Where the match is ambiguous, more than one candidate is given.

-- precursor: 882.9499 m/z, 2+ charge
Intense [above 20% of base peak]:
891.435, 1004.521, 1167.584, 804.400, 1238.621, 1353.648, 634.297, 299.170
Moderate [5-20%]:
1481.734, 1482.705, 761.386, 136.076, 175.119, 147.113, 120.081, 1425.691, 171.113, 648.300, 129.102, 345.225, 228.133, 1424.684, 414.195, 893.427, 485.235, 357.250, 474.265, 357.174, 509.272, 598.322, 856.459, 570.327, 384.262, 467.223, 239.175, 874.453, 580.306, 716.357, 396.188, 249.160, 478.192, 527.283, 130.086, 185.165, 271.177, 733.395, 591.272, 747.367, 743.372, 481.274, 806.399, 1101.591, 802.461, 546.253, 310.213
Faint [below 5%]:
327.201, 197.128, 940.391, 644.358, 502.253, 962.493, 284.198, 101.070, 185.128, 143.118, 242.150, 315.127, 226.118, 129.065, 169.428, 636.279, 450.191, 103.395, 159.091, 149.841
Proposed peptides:
1) IGLGADAYISGIC[+57.0215]EGIR (99%)
Theoretical neutral mass: 1763.8876 Da | Matched intensity: 66% | Cleavages seen: 13 of 16 | Neutral mass: 1763.885 Da | Stretches of unproven order: I1-G2, G11-I12, G15-I16
Peak assignments:
175.119  y1
345.225  y3
474.265  y4
634.297  y5
804.400  y7
891.435  y8
1004.521  y9
1167.584  y10
1238.621  y11
1353.648  y12
1424.684  y13
171.113  b2
284.198  b3
527.283  b6
598.322  b7
761.386  b8
271.177  y2-NH3
509.272  b6-H2O
580.306  b7-H2O
743.372  b8-H2O
856.459  b9-H2O
143.118  a2
570.327  a7
101.070  internal-GA-CO
129.065  internal-GA
228.133  internal-GLG
242.150  internal-LGA
299.170  internal-GLGA
357.174  internal-LGAD
136.076  immonium Y
1425.691  y13 iso1

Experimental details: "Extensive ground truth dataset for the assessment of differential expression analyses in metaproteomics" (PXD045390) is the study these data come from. Proteins were cut into peptides with trypsin. Acquisition: HCD on Orbitrap Exploris 480.